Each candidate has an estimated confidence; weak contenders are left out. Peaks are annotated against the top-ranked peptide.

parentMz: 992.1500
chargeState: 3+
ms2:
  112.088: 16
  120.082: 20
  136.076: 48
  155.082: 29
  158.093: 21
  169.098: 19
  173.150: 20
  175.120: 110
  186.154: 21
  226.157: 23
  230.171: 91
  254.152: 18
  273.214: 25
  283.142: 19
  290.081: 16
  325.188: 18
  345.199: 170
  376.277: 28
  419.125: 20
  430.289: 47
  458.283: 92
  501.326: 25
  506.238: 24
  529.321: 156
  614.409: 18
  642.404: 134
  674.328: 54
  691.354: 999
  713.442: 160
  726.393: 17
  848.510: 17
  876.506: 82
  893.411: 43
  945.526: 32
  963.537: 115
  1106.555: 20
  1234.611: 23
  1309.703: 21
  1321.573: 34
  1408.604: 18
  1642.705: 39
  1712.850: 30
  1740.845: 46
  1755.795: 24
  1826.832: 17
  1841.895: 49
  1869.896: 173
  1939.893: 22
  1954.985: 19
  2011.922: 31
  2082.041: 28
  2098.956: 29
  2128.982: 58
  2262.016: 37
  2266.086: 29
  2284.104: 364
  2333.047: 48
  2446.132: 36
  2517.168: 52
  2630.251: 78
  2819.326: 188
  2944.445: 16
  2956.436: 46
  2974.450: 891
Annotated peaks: 175.120 is y1 | 691.354 is y6 | 893.411 is y8 | 1234.611 is y11 | 2011.922 is y19 | 2098.956 is y20 | 2262.016 is y21 | 2333.047 is y22 | 2446.132 is y23 | 2517.168 is y24 | 2630.251 is y25 | 345.199 is b1 | 458.283 is b2 | 529.321 is b3 | 642.404 is b4 | 713.442 is b5 | 876.506 is b6 | 963.537 is b7 | 1740.845 is b15 | 1869.896 is b16 | 2082.041 is b18 | 2284.104 is b20 | 158.093 is y1-17 | 506.238 is y4-17 | 674.328 is y6-17 | 945.526 is b7-18 | 2266.086 is b20-18 | 430.289 is a2 | 501.326 is a3 | 614.409 is a4 | 848.510 is a6 | 1712.850 is a15 | 1841.895 is a16 | 2974.450 is prec | 155.082 is int PG | 169.098 is int PA | 254.152 is int PGV | 283.142 is int PAN | 325.188 is int PGVA | 112.088 is imm R-17 | 120.082 is imm F | 136.076 is imm Y | 230.171 is whole tag
Putative peptide: [TMT6plex]-DLALAYSPGVAAAC[Carbamidomethyl]EEIVSDPANSFR with a sodium ion in place of a proton (+21.982 Da) (unlocalised), toss-up, 40%; alternatively anything else, toss-up, 60%
Precursor neutral mass: 2973.428 Da

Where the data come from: This one is from Cupriavidus necator H16. Protease: trypsin. The mass spectrometer was Q Exactive. Multiply charged fragments may be listed at their singly charged m/z, since the data were charge-deconvoluted.